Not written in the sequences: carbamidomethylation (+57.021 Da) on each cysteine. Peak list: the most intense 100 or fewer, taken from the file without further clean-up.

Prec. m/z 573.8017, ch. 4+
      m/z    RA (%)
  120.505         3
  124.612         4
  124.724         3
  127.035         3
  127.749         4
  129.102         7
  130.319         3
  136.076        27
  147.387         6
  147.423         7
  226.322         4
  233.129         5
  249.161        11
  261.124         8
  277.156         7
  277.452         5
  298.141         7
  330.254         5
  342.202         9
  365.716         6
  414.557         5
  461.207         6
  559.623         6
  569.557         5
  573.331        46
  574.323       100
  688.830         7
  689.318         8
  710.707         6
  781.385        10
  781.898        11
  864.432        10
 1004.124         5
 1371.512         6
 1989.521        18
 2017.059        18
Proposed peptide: YLLDLLGKPYDHPMVQAYR, 0.60
What each peak is: 136.08 [Imm-Y] | 249.16 [a(2)] | 277.16 [b(2)] | 342.20 [internal LLD] | 688.83 [y(11)^2] | 781.39 [y(13)^2] | 864.43 [y(7)]

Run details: Organisms in this study: Spodoptera frugiperda and Trichoplusia ni. The sample was digested using trypsin. Fragment m/z values are singly charged equivalents where a charge could be assigned, and as recorded otherwise.